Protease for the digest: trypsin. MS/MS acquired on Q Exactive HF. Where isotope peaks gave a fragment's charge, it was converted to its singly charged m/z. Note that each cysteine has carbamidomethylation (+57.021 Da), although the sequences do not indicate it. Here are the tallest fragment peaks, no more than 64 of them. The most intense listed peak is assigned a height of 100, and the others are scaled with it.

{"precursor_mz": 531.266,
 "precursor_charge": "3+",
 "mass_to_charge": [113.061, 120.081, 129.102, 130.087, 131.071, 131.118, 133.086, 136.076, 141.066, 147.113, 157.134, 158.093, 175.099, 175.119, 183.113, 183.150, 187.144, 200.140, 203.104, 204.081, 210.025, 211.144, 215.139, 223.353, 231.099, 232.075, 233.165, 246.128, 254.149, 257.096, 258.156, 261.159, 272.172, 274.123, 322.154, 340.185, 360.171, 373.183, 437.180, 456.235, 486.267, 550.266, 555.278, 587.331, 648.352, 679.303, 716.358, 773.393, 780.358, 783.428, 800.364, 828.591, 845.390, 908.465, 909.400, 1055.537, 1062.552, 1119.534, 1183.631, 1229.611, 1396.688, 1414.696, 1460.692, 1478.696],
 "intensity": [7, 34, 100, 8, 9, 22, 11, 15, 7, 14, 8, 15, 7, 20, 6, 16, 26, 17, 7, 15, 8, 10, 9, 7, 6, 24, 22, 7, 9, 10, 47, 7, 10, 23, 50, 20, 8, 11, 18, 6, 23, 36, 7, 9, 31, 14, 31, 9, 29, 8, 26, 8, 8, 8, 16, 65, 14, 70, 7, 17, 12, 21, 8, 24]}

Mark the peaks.
158.093 [y1-NH3] | 175.119 [y1] | 246.128 [a2] | 258.156 [y2-CH4SO] | 274.123 [b2] | 322.154 [y2] | 340.185 [internal PLE] | 360.171 [internal CAK] | 373.183 [y3-CH4SO] | 437.180 [y3] | 456.235 [b4-NH3] | 486.267 [y4-CH4SO] | 550.266 [y4] | 679.303 [y5] | 716.358 [y6-CH4SO] | 780.358 [y6] | 909.400 [y7] | 1055.537 [y9-CH4SO] | 1119.534 [y9] | 1183.631 [y10-CH4SO] | 1229.611 [y10-H2O] | 1414.696 [y12-CH4SO] | 1460.692 [y12-H2O] | 1478.696 [y12]

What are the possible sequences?
1) ICAKPLETELDM[Oxidation]R | firm